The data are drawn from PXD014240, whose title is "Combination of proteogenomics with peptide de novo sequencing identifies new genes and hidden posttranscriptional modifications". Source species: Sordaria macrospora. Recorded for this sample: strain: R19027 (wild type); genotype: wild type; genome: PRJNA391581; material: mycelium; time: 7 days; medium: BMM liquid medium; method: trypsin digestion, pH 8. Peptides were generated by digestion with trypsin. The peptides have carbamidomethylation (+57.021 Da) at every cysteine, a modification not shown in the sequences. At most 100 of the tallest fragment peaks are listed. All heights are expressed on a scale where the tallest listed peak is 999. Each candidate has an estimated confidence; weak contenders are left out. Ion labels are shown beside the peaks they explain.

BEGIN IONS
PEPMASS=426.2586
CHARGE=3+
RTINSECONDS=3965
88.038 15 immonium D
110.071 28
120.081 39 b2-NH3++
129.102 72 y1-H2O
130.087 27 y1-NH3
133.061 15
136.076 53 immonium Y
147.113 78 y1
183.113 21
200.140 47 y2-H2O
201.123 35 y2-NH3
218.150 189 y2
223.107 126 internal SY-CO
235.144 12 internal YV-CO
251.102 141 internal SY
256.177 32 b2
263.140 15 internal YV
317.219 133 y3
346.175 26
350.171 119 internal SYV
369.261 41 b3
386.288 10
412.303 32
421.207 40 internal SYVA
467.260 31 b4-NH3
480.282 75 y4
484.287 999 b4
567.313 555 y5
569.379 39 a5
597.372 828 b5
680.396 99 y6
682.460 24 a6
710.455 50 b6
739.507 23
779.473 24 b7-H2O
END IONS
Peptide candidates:
#1 RVLDLISYVAK (confidence 99%)
Precursor error: -0.9 ppm
Explained intensity: 96%
Protein match: Glyceraldehyde-3-phosphate dehydrogenase (GPD, Q8WZN0)
Location: 322-332
Protein's organism: Sordaria macrospora
Precursor neutral mass: 1275.754 Da